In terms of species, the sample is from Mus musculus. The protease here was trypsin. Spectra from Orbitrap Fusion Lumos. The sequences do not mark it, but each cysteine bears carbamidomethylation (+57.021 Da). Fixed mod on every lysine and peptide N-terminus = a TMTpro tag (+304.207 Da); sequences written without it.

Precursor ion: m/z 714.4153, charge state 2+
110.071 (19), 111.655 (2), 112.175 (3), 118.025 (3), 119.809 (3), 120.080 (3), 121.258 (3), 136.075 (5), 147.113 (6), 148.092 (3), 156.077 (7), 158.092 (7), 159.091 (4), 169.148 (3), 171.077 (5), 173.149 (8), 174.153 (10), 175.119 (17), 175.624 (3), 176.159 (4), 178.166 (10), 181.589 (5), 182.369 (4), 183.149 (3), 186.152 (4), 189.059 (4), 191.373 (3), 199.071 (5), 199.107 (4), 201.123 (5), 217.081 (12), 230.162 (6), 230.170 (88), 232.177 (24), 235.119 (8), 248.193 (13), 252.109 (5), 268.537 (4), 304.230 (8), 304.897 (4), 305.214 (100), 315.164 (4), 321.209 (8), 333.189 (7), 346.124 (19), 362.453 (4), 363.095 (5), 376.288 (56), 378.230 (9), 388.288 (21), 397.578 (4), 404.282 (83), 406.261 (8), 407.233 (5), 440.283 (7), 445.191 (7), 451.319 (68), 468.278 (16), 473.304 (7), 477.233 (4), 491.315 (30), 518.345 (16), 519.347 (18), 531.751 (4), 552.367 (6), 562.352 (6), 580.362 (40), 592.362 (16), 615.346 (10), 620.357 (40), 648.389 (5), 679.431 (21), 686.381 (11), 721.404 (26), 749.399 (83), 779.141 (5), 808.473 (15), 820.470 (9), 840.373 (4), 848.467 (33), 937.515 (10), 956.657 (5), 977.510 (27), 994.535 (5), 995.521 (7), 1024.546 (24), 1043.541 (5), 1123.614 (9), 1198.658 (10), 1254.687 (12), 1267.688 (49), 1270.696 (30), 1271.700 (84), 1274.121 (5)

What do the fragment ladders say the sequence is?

Given a precursor m/z of 714.4153 and a charge of 2+, the neutral mass equals 1426.816 Da.

From a start of water plus a proton (19.018), the y ions read from the C-terminal end:
y1 451.319: +432.301 = K(+304.21)
y2 580.362: +129.043 = E
y3 679.431: +99.069 = V
y4 808.473: +129.042 = E
y5 937.515: +129.042 = E
y6 1024.546: +87.031 = S
From the last y ion up to MH+: 403.28 = V with the terminal +304.21

For the b series, read from the N-terminus and start from a proton (1.007):
b1 404.282: +403.275 = V with the terminal +304.21
b2 491.315: +87.033 = S
b3 620.357: +129.042 = E
b4 749.399: +129.042 = E
b5 848.467: +99.068 = V
b6 977.510: +129.043 = E
Subtracting water and the last b ion from MH+: 432.30 = K(+304.21)

Peptide match VSEEVEK; calc. mass 1426.816 Da.

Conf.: 0.99
Labelled peaks: tag ion at 305.214, SEE internal at 346.124, a1 at 376.288, b1 at 404.282, SEEV internal at 445.191, y1 at 451.319, b2-H2O at 473.304, b2 at 491.315, y2-H2O at 562.352, y2 at 580.362, a3 at 592.362, b3 at 620.357, y3 at 679.431, a4 at 721.404, b4 at 749.399, y4 at 808.473, a5 at 820.470, b5 at 848.467, y5 at 937.515, b6 at 977.510, y6 at 1024.546